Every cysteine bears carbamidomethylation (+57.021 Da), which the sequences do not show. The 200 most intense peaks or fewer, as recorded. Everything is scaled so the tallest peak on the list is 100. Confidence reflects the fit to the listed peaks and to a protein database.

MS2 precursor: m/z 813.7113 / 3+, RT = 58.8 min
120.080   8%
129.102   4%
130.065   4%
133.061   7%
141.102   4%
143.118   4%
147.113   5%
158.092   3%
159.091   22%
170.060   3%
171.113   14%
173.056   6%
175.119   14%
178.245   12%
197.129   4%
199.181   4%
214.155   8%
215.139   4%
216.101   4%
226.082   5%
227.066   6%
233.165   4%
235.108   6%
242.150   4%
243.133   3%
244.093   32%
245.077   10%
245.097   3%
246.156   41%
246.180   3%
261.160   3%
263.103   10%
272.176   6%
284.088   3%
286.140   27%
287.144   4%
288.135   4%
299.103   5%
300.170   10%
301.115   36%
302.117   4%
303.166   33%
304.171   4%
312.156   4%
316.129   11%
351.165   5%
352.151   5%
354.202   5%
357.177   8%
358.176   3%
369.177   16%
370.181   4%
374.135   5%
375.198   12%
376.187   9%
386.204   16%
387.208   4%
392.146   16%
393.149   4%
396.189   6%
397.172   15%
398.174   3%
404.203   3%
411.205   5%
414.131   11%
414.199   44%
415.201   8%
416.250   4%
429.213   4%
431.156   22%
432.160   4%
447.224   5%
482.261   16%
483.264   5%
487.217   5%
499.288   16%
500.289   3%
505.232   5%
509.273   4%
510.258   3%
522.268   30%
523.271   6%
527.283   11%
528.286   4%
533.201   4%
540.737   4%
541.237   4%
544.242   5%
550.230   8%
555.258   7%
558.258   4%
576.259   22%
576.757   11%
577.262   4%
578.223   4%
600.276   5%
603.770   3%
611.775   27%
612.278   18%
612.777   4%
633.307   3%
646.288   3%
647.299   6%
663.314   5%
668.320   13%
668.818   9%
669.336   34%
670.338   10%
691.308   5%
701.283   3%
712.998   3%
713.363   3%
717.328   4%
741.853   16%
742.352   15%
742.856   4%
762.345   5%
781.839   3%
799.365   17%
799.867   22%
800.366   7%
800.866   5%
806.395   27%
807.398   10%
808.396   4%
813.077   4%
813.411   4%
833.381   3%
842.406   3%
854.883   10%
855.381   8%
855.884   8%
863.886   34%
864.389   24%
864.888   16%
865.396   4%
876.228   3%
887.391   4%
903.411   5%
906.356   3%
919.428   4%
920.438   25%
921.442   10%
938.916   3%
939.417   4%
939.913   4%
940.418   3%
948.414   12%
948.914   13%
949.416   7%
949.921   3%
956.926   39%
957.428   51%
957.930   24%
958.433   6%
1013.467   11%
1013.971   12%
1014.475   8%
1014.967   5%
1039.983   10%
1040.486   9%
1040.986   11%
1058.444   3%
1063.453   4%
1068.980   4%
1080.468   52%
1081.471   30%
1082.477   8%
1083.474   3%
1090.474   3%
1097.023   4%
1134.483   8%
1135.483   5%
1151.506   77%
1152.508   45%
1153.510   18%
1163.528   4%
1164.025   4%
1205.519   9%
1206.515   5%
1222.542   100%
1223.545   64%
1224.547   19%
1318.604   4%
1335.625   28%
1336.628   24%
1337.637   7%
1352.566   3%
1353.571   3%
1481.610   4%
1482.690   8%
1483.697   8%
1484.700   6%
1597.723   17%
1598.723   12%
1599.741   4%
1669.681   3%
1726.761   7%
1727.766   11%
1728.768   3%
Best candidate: LGDQLWEDFLAACNHFFEAR - 99%
Modifications: only the fixed ones; Chemical formula: C111H155N29O32S; Precursor error: +0.3 ppm; Intensity explained: 82%; Backbone bonds with an ion: 19 of 19; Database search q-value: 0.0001; Neutral mass: 2438.112 Da; Order not fixed by the main ion series: none
Ion assignments:
175.12 y1
246.16 y2
375.20 y3
522.27 y4
669.34 y5
806.40 y6
920.44 y7
1080.47 y8
540.74 y8++
1151.51 y9
576.26 y9++
1222.54 y10
611.78 y10++
1335.63 y11
668.32 y11++
1482.69 y12
741.85 y12++
1597.72 y13
799.37 y13++
1726.76 y14
863.89 y14++
956.93 y15++
1013.47 y16++
1163.53 y19++
171.11 b2
286.14 b3
414.20 b4
527.28 b5
713.36 b6
842.41 b7
957.43 b8
158.09 y1-NH3
358.18 y3-NH3
903.41 y7-NH3
1134.48 y9-NH3
1205.52 y10-NH3
1318.60 y11-NH3
854.88 y14-H2O++
948.41 y15-NH3++
1068.98 y17-NH3++
396.19 b4-H2O
397.17 b4-NH3
509.27 b5-H2O
510.26 b5-NH3
939.42 b8-H2O
143.12 a2
386.20 a4
499.29 a5
173.06 int. GD
214.16 int. QL-CO
227.07 int. ED-H2O
233.17 int. FL-CO
235.11 int. DF-CO
242.15 int. QL
244.09 int. DQ
245.08 int. ED
261.16 int. FL
263.10 int. DF
272.18 int. LW-CO
288.14 int. WE-CO
300.17 int. LW
301.12 int. GDQ
316.13 int. WE
357.18 int. DQL
374.14 int. EDF-H2O
376.19 int. DFL
392.15 int. EDF
411.21 int. LWE-H2O
429.21 int. LWE
431.16 int. WED
447.22 int. DFLA
505.23 int. EDFL
544.24 int. LWED
578.22 int. WEDF
120.08 imm. F
159.09 imm. W
245.10 int. DQ 13C
287.14 b3 13C
302.12 int. GDQ 13C
387.21 a4 13C
393.15 int. EDF 13C
398.17 b4-NH3 13C
415.20 b4 13C
432.16 int. WED 13C
500.29 a5 13C
523.27 y4 13C
528.29 b5 13C
541.24 y8++ 13C
576.76 y9++ 13C
577.26 y9++ 13C2
612.28 y10++ 13C
612.78 y10++ 13C2
668.82 y11++ 13C
670.34 y5 13C
742.35 y12++ 13C
742.86 y12++ 13C2
799.87 y13++ 13C
800.37 y13++ 13C2
800.87 y13++ 13C3
807.40 y6 13C
808.40 y6 13C2
855.38 y14-H2O++ 13C
855.88 y14-H2O++ 13C2
864.39 y14++ 13C
864.89 y14++ 13C2
865.40 y14++ 13C3
921.44 y7 13C
940.42 b8-H2O 13C
948.91 y15-NH3++ 13C
949.42 y15-NH3++ 13C2
949.92 y15-NH3++ 13C3
958.43 b8 13C
1013.97 y16++ 13C
1014.48 y16++ 13C2
1081.47 y8 13C
1082.48 y8 13C2
1083.47 y8 13C3
1135.48 y9-NH3 13C
1152.51 y9 13C
1153.51 y9 13C2
1164.03 y19++ 13C
1206.52 y10-NH3 13C
1223.55 y10 13C
1224.55 y10 13C2
1336.63 y11 13C
1337.64 y11 13C2
1483.70 y12 13C
1484.70 y12 13C2
1598.72 y13 13C
1727.77 y14 13C
1728.77 y14 13C2

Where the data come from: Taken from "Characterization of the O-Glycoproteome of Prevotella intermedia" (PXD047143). Sample source (organism): Prevotella intermedia ATCC 25611 = DSM 20706. Recorded for this sample: strain: ATCC 25611. Digestion was done with trypsin. Acquisition instrument: Orbitrap Fusion Lumos.